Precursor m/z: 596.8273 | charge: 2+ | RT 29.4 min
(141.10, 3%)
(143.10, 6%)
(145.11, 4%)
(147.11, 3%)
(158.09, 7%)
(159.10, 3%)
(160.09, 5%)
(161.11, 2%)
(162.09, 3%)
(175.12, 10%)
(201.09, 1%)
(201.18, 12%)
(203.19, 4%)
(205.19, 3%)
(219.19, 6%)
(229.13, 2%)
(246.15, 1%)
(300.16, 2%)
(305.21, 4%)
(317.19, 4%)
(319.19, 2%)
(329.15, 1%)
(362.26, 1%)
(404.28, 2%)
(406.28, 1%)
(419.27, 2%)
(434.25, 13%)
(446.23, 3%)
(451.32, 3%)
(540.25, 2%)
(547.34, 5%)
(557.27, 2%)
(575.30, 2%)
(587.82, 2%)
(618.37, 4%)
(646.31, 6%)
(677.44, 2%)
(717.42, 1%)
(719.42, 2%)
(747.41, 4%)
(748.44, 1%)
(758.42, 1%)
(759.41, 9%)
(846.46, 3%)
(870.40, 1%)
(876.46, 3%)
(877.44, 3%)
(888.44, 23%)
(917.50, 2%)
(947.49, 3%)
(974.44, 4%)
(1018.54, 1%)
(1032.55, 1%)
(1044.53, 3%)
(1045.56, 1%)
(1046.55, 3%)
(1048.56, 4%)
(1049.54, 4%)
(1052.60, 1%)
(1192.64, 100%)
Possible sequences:
- (itraq8)-ELAEEAAR	99%
Intensity explained: 59%
Backbone bonds with an ion: 7 of 7
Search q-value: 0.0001
Protein: Plectin (PLEC, Q15149)
Taxon: Homo sapiens
Measured neutral mass: 1191.640 Da
Fragment ions:
(141.10, 3%) ?
(143.10, 6%) ?
(145.11, 4%) ?
(147.11, 3%) ?
(158.09, 7%) y_1-NH3+
(159.10, 3%) ?
(160.09, 5%) ?
(161.11, 2%) ?
(162.09, 3%) ?
(175.12, 10%) y_1+
(201.09, 1%) ?
(201.18, 12%) ?
(203.19, 4%) ?
(205.19, 3%) ?
(219.19, 6%) ?
(229.13, 2%) y_2-NH3+
(246.15, 1%) y_2+
(300.16, 2%) y_3-NH3+
(305.21, 4%) tag ion
(317.19, 4%) y_3+
(319.19, 2%) ?
(329.15, 1%) ?
(362.26, 1%) ?
(404.28, 2%) ?
(406.28, 1%) ?
(419.27, 2%) ?
(434.25, 13%) b_1+
(446.23, 3%) y_4+
(451.32, 3%) ?
(540.25, 2%) ?
(547.34, 5%) b_2+
(557.27, 2%) y_5-H2O+
(575.30, 2%) ?
(587.82, 2%) p-H2O++
(618.37, 4%) b_3+
(646.31, 6%) y_6+
(677.44, 2%) ?
(717.42, 1%) ?
(719.42, 2%) a_4+
(747.41, 4%) b_4+
(748.44, 1%) ?
(758.42, 1%) ?
(759.41, 9%) y_7+
(846.46, 3%) ?
(870.40, 1%) ?
(876.46, 3%) b_5+
(877.44, 3%) ?
(888.44, 23%) ?
(917.50, 2%) ?
(947.49, 3%) b_6+
(974.44, 4%) ?
(1018.54, 1%) b_7+
(1032.55, 1%) ?
(1044.53, 3%) ?
(1045.56, 1%) ?
(1046.55, 3%) ?
(1048.56, 4%) ?
(1049.54, 4%) ?
(1052.60, 1%) ?
(1192.64, 100%) p+

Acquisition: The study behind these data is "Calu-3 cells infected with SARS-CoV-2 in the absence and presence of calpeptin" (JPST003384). Source organism: Homo sapiens. Conditions of this sample: strain: Calu-3; material: cells. Proteolysis was carried out with trypsin. Run on TripleTOF 5600.